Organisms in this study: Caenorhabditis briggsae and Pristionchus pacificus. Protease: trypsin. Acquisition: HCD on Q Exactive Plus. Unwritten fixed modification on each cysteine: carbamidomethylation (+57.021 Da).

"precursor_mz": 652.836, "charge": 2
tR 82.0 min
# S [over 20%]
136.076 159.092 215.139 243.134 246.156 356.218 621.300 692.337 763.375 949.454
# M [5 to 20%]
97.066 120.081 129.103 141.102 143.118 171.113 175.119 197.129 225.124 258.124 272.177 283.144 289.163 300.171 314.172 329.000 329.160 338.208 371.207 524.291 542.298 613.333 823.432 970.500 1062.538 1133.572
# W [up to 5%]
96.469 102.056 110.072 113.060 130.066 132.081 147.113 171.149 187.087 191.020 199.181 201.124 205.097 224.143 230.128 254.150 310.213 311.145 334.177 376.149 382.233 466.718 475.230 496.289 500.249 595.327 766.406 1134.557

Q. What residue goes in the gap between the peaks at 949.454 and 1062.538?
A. The gap is 113.084, which matches leucine or isoleucine (L/I), residue mass 113.084.

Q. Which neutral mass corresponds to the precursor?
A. M = (m/z − 1.00728) × 2 = 1303.657 Da.

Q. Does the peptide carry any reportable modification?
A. No reportable modification.

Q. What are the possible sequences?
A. ELLWAAPYDAR
Conf.: almost certain, 99%

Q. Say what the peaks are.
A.
- 102.06: a1
- 136.08: Y immonium
- 159.09: W immonium
- 175.12: y1
- 215.14: a2
- 225.12: b2-H2O
- 230.13: internal-WA-CO
- 243.13: b2
- 246.16: y2
- 258.12: internal-WA
- 272.18: internal-LW-CO
- 300.17: internal-LW
- 329.16: internal-WAA
- 338.21: b3-H2O
- 356.22: b3
- 371.21: internal-LWA
- 376.15: internal-PYD
- 466.72: y8-NH3++
- 475.23: y8++
- 524.29: b4-H2O
- 542.30: b4
- 595.33: b5-H2O
- 613.33: b5
- 621.30: y5
- 692.34: y6
- 763.38: y7
- 949.45: y8
- 1062.54: y9

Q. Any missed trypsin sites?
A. Zero missed sites.

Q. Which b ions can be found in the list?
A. b2, b3, b4 and b5.

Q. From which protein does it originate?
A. C-CAP/cofactor C-like domain-containing protein (WBGene00109573, A0A2A6BAV4, Pristionchus pacificus), residues 74 to 84.

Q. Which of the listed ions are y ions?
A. y1, y2, y5, y6, y7, y8 and y9.